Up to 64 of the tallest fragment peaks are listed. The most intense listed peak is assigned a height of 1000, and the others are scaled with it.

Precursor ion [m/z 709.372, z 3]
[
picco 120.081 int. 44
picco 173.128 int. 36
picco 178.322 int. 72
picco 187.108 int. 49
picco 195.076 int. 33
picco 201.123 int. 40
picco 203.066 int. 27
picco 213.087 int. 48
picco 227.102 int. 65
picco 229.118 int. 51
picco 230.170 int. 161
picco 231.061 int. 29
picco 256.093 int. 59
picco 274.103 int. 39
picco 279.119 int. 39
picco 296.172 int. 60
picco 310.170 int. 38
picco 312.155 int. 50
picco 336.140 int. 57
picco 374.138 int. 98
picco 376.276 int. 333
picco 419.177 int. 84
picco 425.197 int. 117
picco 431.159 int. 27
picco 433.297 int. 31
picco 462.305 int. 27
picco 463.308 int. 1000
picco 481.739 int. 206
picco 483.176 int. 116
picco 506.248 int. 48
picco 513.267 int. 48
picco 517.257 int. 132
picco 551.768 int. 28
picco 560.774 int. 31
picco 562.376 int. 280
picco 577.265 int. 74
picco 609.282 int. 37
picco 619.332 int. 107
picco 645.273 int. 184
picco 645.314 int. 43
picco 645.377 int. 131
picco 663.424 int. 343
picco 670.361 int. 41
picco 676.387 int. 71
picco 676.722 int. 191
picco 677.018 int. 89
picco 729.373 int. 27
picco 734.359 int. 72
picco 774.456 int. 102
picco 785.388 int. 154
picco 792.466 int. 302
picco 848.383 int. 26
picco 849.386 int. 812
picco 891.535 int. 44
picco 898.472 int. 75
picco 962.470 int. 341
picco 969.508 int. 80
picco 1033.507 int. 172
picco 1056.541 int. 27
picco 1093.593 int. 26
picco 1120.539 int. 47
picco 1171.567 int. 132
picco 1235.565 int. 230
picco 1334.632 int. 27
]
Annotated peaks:
ion	m/z
int TV-CO	173.13
int VS	187.11
int TV	201.12
int SN[+0.9840]	203.07
int ID	229.12
intact tag	230.17
int DD	231.06
int ASN[+0.9840]-H2O	256.09
int ASN[+0.9840]	274.10
y1	376.28
y2	463.31
b2	506.25
y3	562.38
b3	619.33
y4	663.42
b4-CH4SO	670.36
b4	734.36
y5-H2O	774.46
b5-CH4SO	785.39
y5	792.47
b5	849.39
y6	891.54
b6-CH4SO	898.47
b6	962.47
b7-CH4SO	969.51
b7	1033.51
b8-CH4SO	1056.54
y8	1093.59
b8	1120.54
b9-CH4SO	1171.57
b9	1235.57
b10	1334.63
Match: [+229.1629]-M[+15.9949]EIDDLASN[+0.9840]VETVSK[+229.1629]
Probability correct: 98%
Elemental formula: C84[13C]8H154N18[15N]2O34S | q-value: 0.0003 | Protein: Myosin-2 (Myh2, G3UW82)

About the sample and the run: This sample is of Mus musculus origin. The sample: strain: C57BL/6J; material: quadriceps muscle; extract: TiO2 phosphopeptide enrichment (acetyl-lysine flow-through); sex: male; mixed groups: young, aged, aged + Corylin, pooled reference. Proteins were cut into peptides with trypsin. Data acquired on Orbitrap Fusion Lumos.